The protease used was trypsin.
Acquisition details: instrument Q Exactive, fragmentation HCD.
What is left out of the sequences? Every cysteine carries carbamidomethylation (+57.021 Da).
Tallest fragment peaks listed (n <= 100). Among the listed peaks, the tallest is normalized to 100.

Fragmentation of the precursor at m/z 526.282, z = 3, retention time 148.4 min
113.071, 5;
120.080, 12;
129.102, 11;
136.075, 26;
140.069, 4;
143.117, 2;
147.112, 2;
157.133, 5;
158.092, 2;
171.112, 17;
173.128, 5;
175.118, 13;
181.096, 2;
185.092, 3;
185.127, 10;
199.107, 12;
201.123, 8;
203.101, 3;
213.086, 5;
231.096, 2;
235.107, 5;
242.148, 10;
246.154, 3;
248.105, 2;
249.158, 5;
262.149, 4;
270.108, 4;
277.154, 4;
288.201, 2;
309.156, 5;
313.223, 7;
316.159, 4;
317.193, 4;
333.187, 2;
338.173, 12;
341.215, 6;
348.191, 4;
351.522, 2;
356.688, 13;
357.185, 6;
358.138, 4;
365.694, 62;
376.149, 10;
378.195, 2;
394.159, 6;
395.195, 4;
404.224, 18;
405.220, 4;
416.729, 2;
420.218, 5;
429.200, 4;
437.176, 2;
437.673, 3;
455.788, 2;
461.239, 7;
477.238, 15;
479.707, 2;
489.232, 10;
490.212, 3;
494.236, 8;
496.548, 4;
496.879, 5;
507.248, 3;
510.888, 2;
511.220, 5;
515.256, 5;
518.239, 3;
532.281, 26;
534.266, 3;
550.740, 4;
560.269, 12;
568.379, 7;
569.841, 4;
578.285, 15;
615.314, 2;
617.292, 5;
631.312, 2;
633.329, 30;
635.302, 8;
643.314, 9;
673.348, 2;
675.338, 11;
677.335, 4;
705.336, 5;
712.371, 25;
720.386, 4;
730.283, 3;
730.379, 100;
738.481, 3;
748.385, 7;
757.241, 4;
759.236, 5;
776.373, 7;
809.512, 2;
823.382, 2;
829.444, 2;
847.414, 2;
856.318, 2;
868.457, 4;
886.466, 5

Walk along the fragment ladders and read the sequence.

Precursor neutral mass is 1575.824 Da (m/z 526.282, charge state 3+).

y series, read from the C-terminus, starting from water plus a proton (19.018):
y1 175.118: +156.100 = R
y2 246.154: +71.036 = A
y3 317.193: +71.039 = A
y4 404.224: +87.031 = S
y5 532.281: +128.057 = Q
y6 633.329: +101.048 = T
y7 730.379: +97.050 = P
y8 829.444: +99.065 = V
y9 886.466: +57.022 = G
The whole peptide (MH+) lies 690.37 above the last y ion, matching residues not identified by this step

b series, reading in from the N-terminus, initial value a proton (1.007):
b2 231.096: +230.089 = a gap that could be E + T
b3 394.159: +163.063 = Y
b4 507.248: +113.089 = L/I
b5 578.285: +71.037 = A
b7 748.385: +170.100 = a gap that could be A + V, or G + L/I

From b 578.285, y 886.466 and the neutral mass: 113.09 = L/I

These steps get as far as [gap 230.089]YLALGVPTQSAAR, leaving the gaps open. Leu and Ile weigh the same, so both are written L.

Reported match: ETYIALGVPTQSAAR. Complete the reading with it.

- ET: calculated 230.090, observed 230.089
Its calculated mass is 1575.826 Da, and the precursor gives 1575.824.

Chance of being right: 0.99
Annotated peaks:
136.075,imm Y
143.117,LG-CO internal
157.133,IA-CO internal
158.092,y1-NH3
171.112,LG internal
175.118,y1
181.096,PT-H2O internal
185.127,IA internal
199.107,PT internal
203.101,a2
213.086,b2-H2O
231.096,b2
242.148,ALG internal
246.154,y2
249.158,YI-CO internal
277.154,YI internal
317.193,y3
341.215,ALGV internal
348.191,YIA internal
356.688,y7-H2O++
357.185,y7-NH3++
365.694,y7++
376.149,b3-H2O
394.159,b3
404.224,y4
489.232,b4-H2O
507.248,b4
515.256,y5-NH3
532.281,y5
560.269,b5-H2O
578.285,b5
615.314,y6-H2O
633.329,y6
673.348,b6-H2O
712.371,y7-H2O
720.386,a7
730.379,y7
748.385,b7
829.444,y8
868.457,y9-H2O
886.466,y9